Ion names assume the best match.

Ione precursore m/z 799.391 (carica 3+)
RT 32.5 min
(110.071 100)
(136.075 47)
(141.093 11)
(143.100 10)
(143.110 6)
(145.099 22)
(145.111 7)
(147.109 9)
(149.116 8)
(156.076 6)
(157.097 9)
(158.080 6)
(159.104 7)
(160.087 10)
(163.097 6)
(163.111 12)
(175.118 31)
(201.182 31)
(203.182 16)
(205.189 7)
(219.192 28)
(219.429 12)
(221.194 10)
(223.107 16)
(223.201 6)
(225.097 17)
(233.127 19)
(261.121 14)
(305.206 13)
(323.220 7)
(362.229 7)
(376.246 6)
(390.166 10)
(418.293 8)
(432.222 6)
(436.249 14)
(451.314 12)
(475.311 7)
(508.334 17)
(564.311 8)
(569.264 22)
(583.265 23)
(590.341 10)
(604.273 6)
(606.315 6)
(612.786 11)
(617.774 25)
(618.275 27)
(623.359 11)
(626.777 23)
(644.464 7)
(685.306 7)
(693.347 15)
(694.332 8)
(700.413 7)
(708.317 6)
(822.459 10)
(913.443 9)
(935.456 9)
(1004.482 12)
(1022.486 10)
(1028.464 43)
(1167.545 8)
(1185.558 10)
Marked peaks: y_1 +K[+304.2054] = 451.314, y_2 +G = 508.334, y_3 +D = 623.359, y_5 +AQ = 822.459, y_8 2+ +PYE = 606.315, b_1 +[+304.2054]-G = 362.229, b_2 +I = 475.311, b_3 +D = 590.341, b_6 +TED = 935.456, b_7 +S = 1022.486, b_8 +Y = 1185.558, b_7-H2O = 1004.482, b_8-H2O = 1167.545, imm(Y) = 136.075
Suggested sequence: [+304.2054]-GIDTEDSYPYEAQDGK[+304.2054] (confident)
Modified residues: an iTRAQ 8-plex tag on the N-terminus and an iTRAQ 8-plex tag on K16
Chemical formula: C90[13C]14H158N24[15N]2O38
Theoretical neutral mass: 2395.1641 Da
Intensity explained: 19%
Bond coverage: 10 of 15
Precursor neutral mass: 2395.151 Da
Residues the ladder does not order: T4-D6, P9-E11, A12-Q13

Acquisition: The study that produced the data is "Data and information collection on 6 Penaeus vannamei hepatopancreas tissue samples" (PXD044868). Origin (species): Penaeus vannamei. Sample details: material: hepatopancreas; treatment: white spot syndrome virus infection; time: 12 h post infection. Protein cleavage by trypsin. Recorded on Q Exactive HF.